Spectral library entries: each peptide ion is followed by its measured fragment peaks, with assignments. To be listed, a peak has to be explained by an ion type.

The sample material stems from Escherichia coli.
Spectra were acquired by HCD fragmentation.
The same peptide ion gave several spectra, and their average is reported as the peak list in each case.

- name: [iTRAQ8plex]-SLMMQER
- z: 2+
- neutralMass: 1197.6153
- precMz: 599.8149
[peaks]
101.072   24.9 <immonium Q>
104.054   42.3 <immonium M>
158.093   26.0 <y1-NH3+>
175.120   100.0 <y1+>
287.139   15.4 <y2-NH3+>
304.163   10.8 <y2+>
305.211   20.0 <tag ion>
392.243   29.4 <b1+>
415.194   9.0 <y3-NH3+>
432.221   9.6 <y3+>
487.316   9.7 <b2-H2O+>
505.327   29.0 <b2+>
563.261   17.1 <y4+>
636.369   26.6 <b3+>
694.304   22.6 <y5+>
767.409   12.9 <b4+>
807.386   25.1 <y6+>
Chance of being right: 99%

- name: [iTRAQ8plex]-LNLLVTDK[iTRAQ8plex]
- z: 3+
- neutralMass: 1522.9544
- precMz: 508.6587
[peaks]
173.130   5.8 <int(VT-CO)>
183.114   2.9 <int(VT-H2O)>
189.089   2.9 <int(TD-CO)>
201.125   4.9 <int(VT)>
217.083   4.2 <int(TD)>
228.135   2.9 <int(NL)>
305.212   20.0 <tag ion>
390.301   3.4 <a1+>
418.297   29.6 <b1+>
451.319   41.5 <y1+>
504.346   5.2 <a2+>
532.341   100.0 <b2+>
566.348   19.4 <y2+>
617.431   17.1 <a3+>
645.426   71.1 <b3+>
667.396   29.9 <y3+>
730.514   3.6 <a4+>
758.511   22.9 <b4+>
766.464   12.0 <y4+>
Chance of being right: 99%

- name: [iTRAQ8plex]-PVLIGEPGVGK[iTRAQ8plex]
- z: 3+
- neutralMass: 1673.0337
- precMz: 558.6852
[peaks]
102.056   37.7 <immonium E>
254.151   16.7 <int(PGV)>
305.211   50.9 <tag ion>
381.245   39.1 <y5++>
451.317   61.2 <y1+>
473.339   23.4 <a2+>
501.333   89.5 <b2+>
508.339   100.0 <y2+>
586.424   12.4 <a3+>
607.408   21.3 <y3+>
614.418   99.4 <b3+>
727.504   19.8 <b4+>
761.484   44.0 <y5+>
784.525   18.0 <b5+>
913.566   23.0 <b6+>
Chance of being right: 99%